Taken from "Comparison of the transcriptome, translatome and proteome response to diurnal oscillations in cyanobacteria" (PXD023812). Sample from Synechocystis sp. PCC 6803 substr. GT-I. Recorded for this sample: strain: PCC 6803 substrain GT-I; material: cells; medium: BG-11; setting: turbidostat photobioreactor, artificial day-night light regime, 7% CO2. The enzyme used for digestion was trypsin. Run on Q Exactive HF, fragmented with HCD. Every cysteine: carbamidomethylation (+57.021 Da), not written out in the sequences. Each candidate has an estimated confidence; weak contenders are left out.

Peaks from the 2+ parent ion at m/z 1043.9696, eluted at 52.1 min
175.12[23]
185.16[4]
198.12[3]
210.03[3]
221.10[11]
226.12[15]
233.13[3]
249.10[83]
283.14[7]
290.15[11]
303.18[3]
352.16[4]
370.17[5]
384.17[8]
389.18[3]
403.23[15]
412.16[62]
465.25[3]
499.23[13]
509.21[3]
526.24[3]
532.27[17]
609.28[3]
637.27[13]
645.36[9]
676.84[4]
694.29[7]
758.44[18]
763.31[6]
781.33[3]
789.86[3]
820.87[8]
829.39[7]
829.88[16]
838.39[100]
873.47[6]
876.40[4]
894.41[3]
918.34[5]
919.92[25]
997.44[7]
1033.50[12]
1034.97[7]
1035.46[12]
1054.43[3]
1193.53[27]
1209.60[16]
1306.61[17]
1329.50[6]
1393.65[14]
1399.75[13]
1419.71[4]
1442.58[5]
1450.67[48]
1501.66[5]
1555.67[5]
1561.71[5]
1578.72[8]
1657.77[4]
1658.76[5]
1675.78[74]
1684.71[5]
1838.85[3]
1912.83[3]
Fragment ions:
y1	175.12
int(PQ-CO)	198.12
a2	221.10
int(PQ)	226.12
b2	249.10
int(PQG)	283.14
y2	290.15
int(PQGS)	370.17
a3	384.17
int(YPQ)	389.18
y3	403.23
b3	412.16
b4	509.21
int(HYPQ)	526.24
y4	532.27
a5	609.28
b5	637.27
y5	645.36
b6	694.29
y6	758.44
b7-H2O	763.31
b7	781.33
y13++	789.86
y14-H2O++	829.39
y14-NH3++	829.88
y14++	838.39
y7	873.47
b8-H2O	876.40
b8	894.41
y15++	919.92
y8	1033.50
parent-H2O++	1034.97
parent-NH3++	1035.46
b9	1054.43
y9	1193.53
y10	1306.61
b11	1329.50
y11	1393.65
b12	1442.58
y12	1450.67
b13	1555.67
y13-NH3	1561.71
y13	1578.72
y14-H2O	1657.77
y14-NH3	1658.76
y14	1675.78
b14	1684.71
y15	1838.85
b16	1912.83
Best match: (pyro)-QHYPQGSLCCDLLEIDR
Certainty: 99%
Next best: -
Modifications: cyclisation to pyroglutamate on the N-terminus
Elemental formula: C88H135N25O30S2
Precursor error: -0.1 ppm
Explained intensity: 89%
Bond coverage: 15 of 16
Source protein: Uncharacterized protein slr1353 (slr1353, P42350)
Taxon: Synechocystis sp.
Stretches of unproven order: Q1-H2